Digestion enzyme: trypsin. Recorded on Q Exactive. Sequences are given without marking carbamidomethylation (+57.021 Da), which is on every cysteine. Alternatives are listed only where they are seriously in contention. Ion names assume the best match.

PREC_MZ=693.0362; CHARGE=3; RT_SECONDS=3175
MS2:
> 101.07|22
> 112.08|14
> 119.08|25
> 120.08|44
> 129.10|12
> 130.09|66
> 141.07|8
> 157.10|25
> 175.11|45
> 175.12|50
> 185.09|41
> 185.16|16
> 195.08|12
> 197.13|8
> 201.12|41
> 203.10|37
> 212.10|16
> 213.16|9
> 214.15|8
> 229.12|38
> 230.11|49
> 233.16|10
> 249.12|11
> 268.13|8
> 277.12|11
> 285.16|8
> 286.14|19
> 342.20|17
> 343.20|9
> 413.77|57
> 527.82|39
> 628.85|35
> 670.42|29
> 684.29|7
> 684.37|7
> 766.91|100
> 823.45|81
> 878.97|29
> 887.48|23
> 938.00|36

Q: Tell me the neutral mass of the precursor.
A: The calculation (m/z − 1.00728) × 3 returns 2076.087 Da.

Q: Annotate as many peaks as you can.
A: y1 +R at 175.12, y6 at 670.42, y7^2+ +R at 413.77, y9^2+ +LD at 527.82, y11^2+ +SD at 628.85, y13^2+ +FE at 766.91, y14^2+ +L at 823.45, y15^2+ +Q at 887.48, y16^2+ +T at 938.00, b2 +TT at 203.10, y12-H2O^2+ at 684.37, y15-NH3^2+ at 878.97, b2-H2O at 185.09, b3-H2O at 286.14, a2 at 175.11, internal-DL-CO at 201.12, internal-TQ-H2O at 212.10, internal-DL at 229.12, internal-TQ at 230.11, internal-FE-CO at 249.12, internal-FE at 277.12, internal-TQL at 343.20, imm Q at 101.07, imm F at 120.08

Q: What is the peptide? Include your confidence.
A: TTTQLFESDLDRPTLIAR
Estimated probability: 0.99

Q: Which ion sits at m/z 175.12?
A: At m/z 175.12: y1, corresponding to the last residue (R), charge 1+.